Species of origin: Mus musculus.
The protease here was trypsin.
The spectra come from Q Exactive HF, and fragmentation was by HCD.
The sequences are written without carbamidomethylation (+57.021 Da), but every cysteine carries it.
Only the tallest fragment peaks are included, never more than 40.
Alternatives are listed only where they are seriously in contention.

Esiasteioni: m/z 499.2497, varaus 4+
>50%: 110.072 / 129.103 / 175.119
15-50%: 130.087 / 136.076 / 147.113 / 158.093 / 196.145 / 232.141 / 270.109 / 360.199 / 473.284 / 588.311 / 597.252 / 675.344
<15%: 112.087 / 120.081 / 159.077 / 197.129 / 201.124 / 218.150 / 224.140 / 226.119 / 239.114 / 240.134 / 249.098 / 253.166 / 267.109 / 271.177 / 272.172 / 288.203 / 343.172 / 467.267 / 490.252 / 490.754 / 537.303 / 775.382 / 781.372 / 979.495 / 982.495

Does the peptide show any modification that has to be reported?
No.

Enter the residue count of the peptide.
Its length is 18 residues.

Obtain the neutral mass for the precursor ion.
(m/z − 1.00728) × 4 = 1992.970 Da.

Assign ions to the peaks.
110.072  imm H
112.087  imm R-NH3
158.093  y(1)-NH3
159.077  internal AS
175.119  y(1)
232.141  y(2)
239.114  a(2)
240.134  b(4)(2+)
249.098  b(2)-H2O
267.109  b(2)
270.109  internal PGD
343.172  y(3)-NH3
360.199  y(3)
473.284  y(4)
490.252  b(8)(2+)
490.754  b(8)(2+) isotope
588.311  y(5)
675.344  y(6)
979.495  b(8)

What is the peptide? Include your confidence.
HEVLRTENPGDASDLQGR, near certain, 99%

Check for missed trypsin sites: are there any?
1 in total, after R5.

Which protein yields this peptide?
Periplakin (Ppl, Q9R269), residues 486 to 503.